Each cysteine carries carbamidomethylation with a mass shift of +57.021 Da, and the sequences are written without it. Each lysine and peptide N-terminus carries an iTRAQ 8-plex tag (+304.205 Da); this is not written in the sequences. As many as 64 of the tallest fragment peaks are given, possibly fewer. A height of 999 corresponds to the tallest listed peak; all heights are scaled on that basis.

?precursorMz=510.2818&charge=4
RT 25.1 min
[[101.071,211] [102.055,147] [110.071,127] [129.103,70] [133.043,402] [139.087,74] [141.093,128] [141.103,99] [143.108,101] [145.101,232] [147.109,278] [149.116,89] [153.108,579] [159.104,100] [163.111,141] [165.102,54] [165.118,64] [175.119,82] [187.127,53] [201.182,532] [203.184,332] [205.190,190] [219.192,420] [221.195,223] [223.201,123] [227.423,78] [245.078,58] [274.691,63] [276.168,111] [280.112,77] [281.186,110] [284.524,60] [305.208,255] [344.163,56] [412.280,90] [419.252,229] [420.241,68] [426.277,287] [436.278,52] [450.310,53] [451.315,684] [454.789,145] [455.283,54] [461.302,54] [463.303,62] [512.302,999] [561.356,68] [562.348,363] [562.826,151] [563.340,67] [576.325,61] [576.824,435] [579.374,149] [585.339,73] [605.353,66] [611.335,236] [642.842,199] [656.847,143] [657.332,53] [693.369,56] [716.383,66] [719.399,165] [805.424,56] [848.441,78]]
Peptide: NKGN[Deamidated]ECFQK [probable, 95%]
Calculated mass: 2037.1081 Da
Error: -4.9 ppm
Matched intensity: 40%
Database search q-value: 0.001
Observed mass: 2037.098 Da
Residues the ladder does not order: C6-F7
Assigned peaks:
[[101.071,211](immonium Q) [102.055,147](immonium E) [110.071,127](none) [129.103,70](none) [133.043,402](immonium C(cam)) [139.087,74](none) [141.093,128](none) [141.103,99](none) [143.108,101](none) [145.101,232](none) [147.109,278](none) [149.116,89](none) [153.108,579](none) [159.104,100](none) [163.111,141](none) [165.102,54](none) [165.118,64](none) [175.119,82](none) [187.127,53](none) [201.182,532](none) [203.184,332](none) [205.190,190](none) [219.192,420](none) [221.195,223](none) [223.201,123](none) [227.423,78](none) [245.078,58](none) [274.691,63](none) [276.168,111](none) [280.112,77](none) [281.186,110](none) [284.524,60](none) [305.208,255](tag ion) [344.163,56](none) [412.280,90](none) [419.252,229](b1) [420.241,68](none) [426.277,287](b2^2+) [436.278,52](none) [450.310,53](none) [451.315,684](y1) [454.789,145](b3^2+) [455.283,54](none) [461.302,54](none) [463.303,62](none) [512.302,999](b4^2+) [561.356,68](none) [562.348,363](y2-NH3) [562.826,151](none) [563.340,67](none) [576.325,61](none) [576.824,435](b5^2+) [579.374,149](y2) [585.339,73](none) [605.353,66](internal KGN[Deamidated]) [611.335,236](none) [642.842,199](none) [656.847,143](none) [657.332,53](none) [693.369,56](none) [716.383,66](none) [719.399,165](none) [805.424,56](none) [848.441,78](none)]

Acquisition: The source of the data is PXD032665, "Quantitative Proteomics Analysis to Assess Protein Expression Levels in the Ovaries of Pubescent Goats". The sample is from Capra hircus. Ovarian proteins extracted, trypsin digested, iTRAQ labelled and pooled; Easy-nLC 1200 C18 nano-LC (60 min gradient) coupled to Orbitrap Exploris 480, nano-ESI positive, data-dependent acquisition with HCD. Recorded for this sample: strain: Anhui white goat; material: ovary; itraq mix: prepubertal and pubertal ovaries. Proteins were proteolysed with trypsin.